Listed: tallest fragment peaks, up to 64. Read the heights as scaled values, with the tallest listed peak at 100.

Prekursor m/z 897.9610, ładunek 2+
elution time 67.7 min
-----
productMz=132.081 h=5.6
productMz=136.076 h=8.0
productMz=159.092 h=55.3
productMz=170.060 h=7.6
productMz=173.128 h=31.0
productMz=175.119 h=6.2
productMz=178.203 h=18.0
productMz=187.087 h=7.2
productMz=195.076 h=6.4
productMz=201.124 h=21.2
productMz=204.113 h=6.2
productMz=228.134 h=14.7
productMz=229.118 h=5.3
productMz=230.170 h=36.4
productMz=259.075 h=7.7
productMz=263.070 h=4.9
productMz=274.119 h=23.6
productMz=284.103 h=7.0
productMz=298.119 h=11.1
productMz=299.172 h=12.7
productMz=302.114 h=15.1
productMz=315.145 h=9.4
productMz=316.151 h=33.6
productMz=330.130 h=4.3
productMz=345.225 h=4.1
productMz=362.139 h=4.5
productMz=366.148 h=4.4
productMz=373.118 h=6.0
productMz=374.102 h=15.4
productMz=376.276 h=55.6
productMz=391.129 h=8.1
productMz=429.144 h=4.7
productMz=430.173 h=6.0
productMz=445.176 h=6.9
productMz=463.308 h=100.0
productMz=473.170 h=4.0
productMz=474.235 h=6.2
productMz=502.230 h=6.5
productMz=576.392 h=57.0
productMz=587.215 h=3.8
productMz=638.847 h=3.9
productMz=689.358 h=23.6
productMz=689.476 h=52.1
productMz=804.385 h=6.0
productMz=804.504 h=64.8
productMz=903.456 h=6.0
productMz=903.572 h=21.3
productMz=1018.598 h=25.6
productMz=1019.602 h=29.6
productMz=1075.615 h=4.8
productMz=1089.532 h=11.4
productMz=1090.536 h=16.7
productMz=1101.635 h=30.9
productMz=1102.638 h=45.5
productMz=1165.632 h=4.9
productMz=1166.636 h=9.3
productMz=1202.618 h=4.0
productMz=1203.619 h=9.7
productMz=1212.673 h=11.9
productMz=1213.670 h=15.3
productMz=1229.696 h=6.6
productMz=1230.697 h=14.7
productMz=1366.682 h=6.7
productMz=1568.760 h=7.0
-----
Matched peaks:
376.28  y1 +K(tmt)
463.31  y2 +S
576.39  y3 +L
689.48  y4 +L
804.50  y5 +D
903.57  y6 +V
1018.60  y7 +D
1165.63  y8 +M(ox)
201.12  b2 +SL
316.15  b3 +D
502.23  b4 +W
1101.64  y8-CH4SO
1229.70  y9-CH4SO
173.13  a2
474.24  a4
229.12  int. LD
263.07  int. M(ox)D
274.12  int. DW-CO
302.11  int. DW
315.15  int. WQ
330.13  int. DVD
362.14  int. M(ox)DV
391.13  int. QM(ox)D
430.17  int. DWQ
159.09  immonium W
230.17  intact tag
1019.60  y7 isotope
Proposed sequence: SLDWQM(ox)DVDLLSK(tmt) [confident]
Modifications: oxidation on M6 and a TMT 6/10/11-plex tag on K13
Calculated mass: 1793.9072 Da
Mass error: +0.1 ppm
Bonds covered: 11 of 12
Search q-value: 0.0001
Source protein: 26S proteasome non-ATPase regulatory subunit 6 (Psmd6, Q99JI4)

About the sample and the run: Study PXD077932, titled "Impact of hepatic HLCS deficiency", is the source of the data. Source organism: Mus musculus. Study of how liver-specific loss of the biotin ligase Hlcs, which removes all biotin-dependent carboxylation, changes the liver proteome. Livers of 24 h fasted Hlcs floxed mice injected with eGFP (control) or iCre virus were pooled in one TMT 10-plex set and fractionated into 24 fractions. Experimental condition: run type: fraction series; material: liver; genotype: Hlcs floxed; time: 24 h fasted; tmt mix: eGFP-injected control and iCre-injected Hlcs liver knockout; fraction: 16. The proteins were cleaved with trypsin. Setup: Orbitrap Fusion Lumos, HCD.